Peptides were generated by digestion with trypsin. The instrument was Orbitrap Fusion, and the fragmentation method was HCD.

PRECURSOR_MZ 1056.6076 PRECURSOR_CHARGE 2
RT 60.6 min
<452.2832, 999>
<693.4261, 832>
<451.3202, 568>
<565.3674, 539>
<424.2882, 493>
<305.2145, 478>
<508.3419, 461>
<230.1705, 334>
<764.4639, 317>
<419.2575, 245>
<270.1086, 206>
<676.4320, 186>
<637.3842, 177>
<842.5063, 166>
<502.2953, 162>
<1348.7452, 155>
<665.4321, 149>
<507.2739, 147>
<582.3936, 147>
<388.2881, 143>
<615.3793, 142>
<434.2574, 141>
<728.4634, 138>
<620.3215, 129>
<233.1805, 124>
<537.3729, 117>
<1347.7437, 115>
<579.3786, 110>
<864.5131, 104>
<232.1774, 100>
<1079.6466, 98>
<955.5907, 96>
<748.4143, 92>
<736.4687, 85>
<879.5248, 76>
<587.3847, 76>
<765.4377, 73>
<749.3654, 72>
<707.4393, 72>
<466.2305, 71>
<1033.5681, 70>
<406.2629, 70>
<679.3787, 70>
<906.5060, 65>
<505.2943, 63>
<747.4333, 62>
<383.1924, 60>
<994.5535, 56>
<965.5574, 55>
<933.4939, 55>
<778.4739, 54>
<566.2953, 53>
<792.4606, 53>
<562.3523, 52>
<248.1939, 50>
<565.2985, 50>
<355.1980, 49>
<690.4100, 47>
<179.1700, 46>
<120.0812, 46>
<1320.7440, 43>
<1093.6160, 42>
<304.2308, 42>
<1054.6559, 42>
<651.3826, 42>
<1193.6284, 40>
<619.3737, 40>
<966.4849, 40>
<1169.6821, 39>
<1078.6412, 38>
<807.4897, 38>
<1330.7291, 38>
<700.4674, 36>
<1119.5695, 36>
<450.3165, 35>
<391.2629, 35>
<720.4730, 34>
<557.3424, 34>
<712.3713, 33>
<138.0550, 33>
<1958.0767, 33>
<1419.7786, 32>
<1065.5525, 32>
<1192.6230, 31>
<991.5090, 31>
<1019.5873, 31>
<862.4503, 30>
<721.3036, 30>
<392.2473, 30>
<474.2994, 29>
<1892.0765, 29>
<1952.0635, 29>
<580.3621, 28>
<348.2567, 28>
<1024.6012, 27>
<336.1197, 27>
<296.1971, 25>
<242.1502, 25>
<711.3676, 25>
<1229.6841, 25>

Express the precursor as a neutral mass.
That works out to 2111.201 Da: (m/z − 1.00728) × 2.

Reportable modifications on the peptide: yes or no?
Yes, specifically a TMTpro tag on the N-terminus, oxidation on M2 and a TMTpro tag on K13.

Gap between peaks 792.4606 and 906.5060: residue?
The gap comes to 114.0454. The residue that fits is asparagine (N), residue mass 114.0429.

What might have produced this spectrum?
1. (+304.21)-NM(+15.99)LINIVDTAQQK(+304.21), 99%

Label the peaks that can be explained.
305.21: tag ion
391.26: a1
419.26: b1
451.32: y1
502.30: b2-CH4SO
562.35: y2-NH3
566.30: b2
579.38: y2
615.38: b3-CH4SO
651.38: a3
679.38: b3
690.41: y3-NH3
707.44: y3
728.46: b4-CH4SO
764.46: a4
778.47: y4
792.46: b4
842.51: b5-CH4SO
879.52: y5
906.51: b5
955.59: b6-CH4SO
994.55: y6
1019.59: b6
1024.60: p-CH4SO++
1054.66: b7-CH4SO
1093.62: y7
1169.68: b8-CH4SO
1320.74: y9

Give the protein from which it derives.
SH3 and multiple ankyrin repeat domains protein 2 (Shank2, Q9QX74), residues 922 to 934; it is shared, with other genes numbering 1.